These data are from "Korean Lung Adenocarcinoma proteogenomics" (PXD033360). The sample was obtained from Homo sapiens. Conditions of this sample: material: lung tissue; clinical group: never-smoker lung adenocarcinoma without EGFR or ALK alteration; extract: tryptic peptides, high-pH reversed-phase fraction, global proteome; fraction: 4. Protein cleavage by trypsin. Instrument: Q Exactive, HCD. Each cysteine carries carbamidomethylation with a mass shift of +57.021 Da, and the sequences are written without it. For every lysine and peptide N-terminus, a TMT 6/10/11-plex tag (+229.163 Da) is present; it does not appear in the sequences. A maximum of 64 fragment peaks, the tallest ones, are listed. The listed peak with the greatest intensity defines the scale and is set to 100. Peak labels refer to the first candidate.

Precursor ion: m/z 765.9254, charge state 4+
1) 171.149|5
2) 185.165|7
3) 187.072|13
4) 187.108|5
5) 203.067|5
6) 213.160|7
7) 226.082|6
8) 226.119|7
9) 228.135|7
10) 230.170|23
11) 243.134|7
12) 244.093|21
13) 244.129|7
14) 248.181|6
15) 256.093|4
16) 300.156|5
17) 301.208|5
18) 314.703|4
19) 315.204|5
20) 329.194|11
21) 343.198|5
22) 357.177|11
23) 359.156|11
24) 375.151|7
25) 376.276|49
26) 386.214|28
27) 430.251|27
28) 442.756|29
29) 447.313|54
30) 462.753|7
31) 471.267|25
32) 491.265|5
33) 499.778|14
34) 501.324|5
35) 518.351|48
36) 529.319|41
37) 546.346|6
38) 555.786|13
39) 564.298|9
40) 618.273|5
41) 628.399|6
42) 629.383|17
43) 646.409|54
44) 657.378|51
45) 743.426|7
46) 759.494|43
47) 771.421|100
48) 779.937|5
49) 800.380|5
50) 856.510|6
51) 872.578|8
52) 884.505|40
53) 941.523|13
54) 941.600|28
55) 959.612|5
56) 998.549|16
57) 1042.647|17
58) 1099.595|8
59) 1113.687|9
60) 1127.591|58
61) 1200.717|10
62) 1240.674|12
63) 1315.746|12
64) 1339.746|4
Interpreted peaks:
376.276,y(1) +K
447.313,y(2) +A
518.351,y(3) +A
646.409,y(4) +Q
759.494,y(5) +I
872.578,y(6) +L
959.612,y(7) +S
301.208,b(1) +A
430.251,b(2) +E
529.319,b(3) +V
657.378,b(4) +Q
771.421,b(5) +N
884.505,b(6) +L
941.523,b(7) +G
998.549,b(8) +G
1127.591,b(9) +E
1240.674,b(10) +L
1339.746,b(11) +V
628.399,y(4)-H2O
629.383,y(4)-NH3
941.600,y(7)-H2O
1042.647,y(8)-CH4SO
1113.687,y(9)-CH4SO
1200.717,y(10)-CH4SO
1315.746,y(11)-CH4SO
501.324,a(3)
743.426,a(5)
856.510,a(6)
1099.595,a(9)
185.165,int. LV-CO
187.072,int. GE
187.108,int. VS
203.067,int. DS
213.160,int. LV
226.082,int. GGE-H2O
226.119,int. VSG-H2O
228.135,int. VQ
243.134,int. EL
244.093,int. GGE
244.129,int. VSG
300.156,int. GEL
343.198,int. VVSG
357.177,int. EVQ
359.156,int. SGVD
230.170,tag ion
Peptide call: AEVQNLGGELVVSGVDSAM[Oxidation]SLIQAAK - firm
Modifications: oxidation on M19; Precursor mass error: +4.8 ppm; Protein match: Catenin alpha-1 (CTNNA1, P35221); Species: Homo sapiens; Neutral mass: 3059.672 Da